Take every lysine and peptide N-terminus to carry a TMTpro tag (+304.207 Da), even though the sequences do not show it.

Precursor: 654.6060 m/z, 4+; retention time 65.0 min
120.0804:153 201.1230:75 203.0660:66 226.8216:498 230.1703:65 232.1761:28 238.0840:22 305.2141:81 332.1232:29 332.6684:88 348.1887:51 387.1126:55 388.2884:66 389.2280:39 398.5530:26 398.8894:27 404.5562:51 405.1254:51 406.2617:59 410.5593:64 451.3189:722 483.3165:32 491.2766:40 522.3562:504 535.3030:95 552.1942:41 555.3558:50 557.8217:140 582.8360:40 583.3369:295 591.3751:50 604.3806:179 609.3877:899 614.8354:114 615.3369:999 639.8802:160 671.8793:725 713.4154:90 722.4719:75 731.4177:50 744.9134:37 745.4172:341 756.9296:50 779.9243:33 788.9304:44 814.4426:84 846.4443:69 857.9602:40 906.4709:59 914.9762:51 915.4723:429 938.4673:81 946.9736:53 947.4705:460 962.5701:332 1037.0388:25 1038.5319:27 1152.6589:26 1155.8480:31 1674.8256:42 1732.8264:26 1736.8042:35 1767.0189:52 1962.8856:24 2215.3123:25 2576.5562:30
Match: TEM(+15.99)KDIFSDSDISAK 0.99
Molecular formula: C95[13C]21H190N20[15N]6O38S; Monoisotopic mass: 2614.3982 Da; Precursor mass error: -1.3 ppm; Share of listed intensity explained: 62%; Bonds covered: 12 of 14; Source protein: DNA-directed RNA polymerase subunit beta (rpoB, Q6MJ09); Taxon: Bdellovibrio bacteriovorus
What each peak is:
451.3189 y1
522.3562 y2
609.3877 y3
722.4719 y4
406.2617 b1
535.3030 b2
557.8217 b4^2
615.3369 b5^2
671.8793 b6^2
745.4172 b7^2
788.9304 b8^2
846.4443 b9^2
947.4705 b11^2
591.3751 y3-18
779.9243 b8-18^2
938.4673 b11-18^2
1038.5319 b13-18^2
201.1230 internal-IS
203.0660 internal-SD
348.1887 internal-IFS
405.1254 internal-SDSD
120.0804 immonium F
305.2141 tag ion

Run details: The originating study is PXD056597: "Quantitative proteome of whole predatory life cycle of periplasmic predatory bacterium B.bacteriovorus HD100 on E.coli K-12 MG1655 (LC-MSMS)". The sample analysed here came from Bdellovibrio bacteriovorus HD100. Recorded for this sample: strain: HD100 and K-12 MG1655; material: cell pellet; genotype: wild type; medium: Ca/HEPES buffer. The enzyme used for digestion was trypsin. What were the spectra measured on? Orbitrap Fusion Lumos.